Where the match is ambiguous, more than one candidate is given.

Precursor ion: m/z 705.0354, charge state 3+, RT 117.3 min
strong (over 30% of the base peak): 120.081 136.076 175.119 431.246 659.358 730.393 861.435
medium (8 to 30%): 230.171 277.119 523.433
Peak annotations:
175.119  y(1)+ +R
431.246  b(2)+ +[+229.1629]-SN
659.358  b(4)+ +ID
730.393  b(5)+ +A
861.435  b(6)+ +M
277.119  int. FE
120.081  immonium F
136.076  immonium Y
230.171  cleaved tag
Peptide call: [+229.1629]-SNIDAMFEAYIANLRR
ID confidence: 90%
Chemical formula: C90[13C]4H150N25[15N]O27S
Bonds covered: 5 of 15
Precursor neutral mass: 2112.084 Da
Order taken from the database: S1-N2, I3-D4, F7-R15

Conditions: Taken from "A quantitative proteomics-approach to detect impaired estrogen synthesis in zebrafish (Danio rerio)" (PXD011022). The sample was taken from Danio rerio. Recorded for this sample: material: liver; time: 21 days exposure. Digestion of the proteins employed trypsin. Spectrometer: Q Exactive.